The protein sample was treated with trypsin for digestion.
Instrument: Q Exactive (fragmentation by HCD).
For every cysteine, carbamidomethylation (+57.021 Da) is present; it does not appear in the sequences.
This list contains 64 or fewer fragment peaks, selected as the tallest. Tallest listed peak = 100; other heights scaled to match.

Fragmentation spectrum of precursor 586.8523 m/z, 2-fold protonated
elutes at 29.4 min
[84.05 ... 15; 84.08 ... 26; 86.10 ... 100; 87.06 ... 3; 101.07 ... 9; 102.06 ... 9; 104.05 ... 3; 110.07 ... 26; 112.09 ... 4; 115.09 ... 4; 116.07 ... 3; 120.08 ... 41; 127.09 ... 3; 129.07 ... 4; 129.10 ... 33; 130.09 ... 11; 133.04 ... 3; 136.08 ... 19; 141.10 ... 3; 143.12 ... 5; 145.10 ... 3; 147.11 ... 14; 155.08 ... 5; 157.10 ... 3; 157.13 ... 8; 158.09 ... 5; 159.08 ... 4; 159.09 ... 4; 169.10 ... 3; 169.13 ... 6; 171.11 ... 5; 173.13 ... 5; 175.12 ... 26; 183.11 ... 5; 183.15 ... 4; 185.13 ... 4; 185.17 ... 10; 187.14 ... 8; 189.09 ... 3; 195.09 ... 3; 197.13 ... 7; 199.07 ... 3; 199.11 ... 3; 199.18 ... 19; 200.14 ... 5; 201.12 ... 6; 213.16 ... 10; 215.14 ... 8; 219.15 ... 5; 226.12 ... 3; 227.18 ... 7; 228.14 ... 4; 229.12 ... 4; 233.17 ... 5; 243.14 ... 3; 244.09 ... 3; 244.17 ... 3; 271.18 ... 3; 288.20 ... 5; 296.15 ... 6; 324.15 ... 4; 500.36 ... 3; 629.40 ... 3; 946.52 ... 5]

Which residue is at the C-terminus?
Arginine (R).

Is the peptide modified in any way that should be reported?
No, there is none to report.

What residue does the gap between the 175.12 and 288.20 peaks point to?
Here the gap is 113.08, a match for leucine or isoleucine (L/I) with its residue mass of 113.08.

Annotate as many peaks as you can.
175.12: y1 +R, 288.20: y2 +I, 500.36: y4 +VI, 629.40: y5 +E, 946.52: y8 +TSE, 227.18: b2 +IL, 158.09: y1-NH3, 271.18: y2-NH3, 199.18: a2, 84.05: E-H2O immonium, 86.10: L/I immonium, 102.06: E immonium, 112.09: R-NH3 immonium

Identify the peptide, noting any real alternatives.
1. ILTSEEVIIR, very high